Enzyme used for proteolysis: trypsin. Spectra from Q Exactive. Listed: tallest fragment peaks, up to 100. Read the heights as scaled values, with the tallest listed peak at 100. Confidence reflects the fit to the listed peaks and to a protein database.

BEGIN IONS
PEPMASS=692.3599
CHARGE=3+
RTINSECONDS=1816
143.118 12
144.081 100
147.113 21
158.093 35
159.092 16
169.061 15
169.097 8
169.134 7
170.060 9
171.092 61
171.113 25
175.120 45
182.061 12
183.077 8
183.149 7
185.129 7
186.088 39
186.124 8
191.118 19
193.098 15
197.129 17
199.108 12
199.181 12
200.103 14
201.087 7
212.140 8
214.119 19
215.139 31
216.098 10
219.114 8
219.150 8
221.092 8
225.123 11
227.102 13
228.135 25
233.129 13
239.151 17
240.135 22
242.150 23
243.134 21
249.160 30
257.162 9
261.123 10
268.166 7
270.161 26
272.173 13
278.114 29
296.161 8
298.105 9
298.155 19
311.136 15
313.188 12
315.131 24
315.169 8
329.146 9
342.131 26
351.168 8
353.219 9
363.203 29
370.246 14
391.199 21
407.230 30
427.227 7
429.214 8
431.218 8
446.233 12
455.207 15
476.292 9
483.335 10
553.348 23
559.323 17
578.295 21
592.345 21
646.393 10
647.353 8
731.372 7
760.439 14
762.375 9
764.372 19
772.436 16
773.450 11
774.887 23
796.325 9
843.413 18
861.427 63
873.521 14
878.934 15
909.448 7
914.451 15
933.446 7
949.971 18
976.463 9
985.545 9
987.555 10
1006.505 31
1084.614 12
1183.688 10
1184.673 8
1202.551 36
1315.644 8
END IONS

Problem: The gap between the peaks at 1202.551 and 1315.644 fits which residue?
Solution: A gap of 113.093 fits leucine or isoleucine (L/I), residue mass 113.084.

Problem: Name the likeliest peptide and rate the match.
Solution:
#1 LGGYLQKLPEDPWGNPYK: high

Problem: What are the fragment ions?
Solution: a2 (143.118) | y1 (147.113) | immonium W (159.092) | b2 (171.113) | b3 (228.135) | int(GGY) (278.114) | int(PED) (342.131) | a4 (363.203) | int(LQK) (370.246) | b4 (391.199) | y3 (407.230) | y7++ (431.218) | int(PWGN) (455.207) | y5 (578.295) | b12-H2O++ (647.353) | b7 (760.439) | y6 (764.372) | y7 (861.427) | b8 (873.521) | y8 (976.463) | y10 (1202.551) | y11 (1315.644)

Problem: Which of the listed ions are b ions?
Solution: b2, b3, b4, b7 and b8.

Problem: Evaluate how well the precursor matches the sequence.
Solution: That is an error of +2.6 ppm, since the calculated m/z is 692.3581.

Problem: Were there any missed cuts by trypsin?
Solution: The missed-cleavage count is 1, with no cut after K7.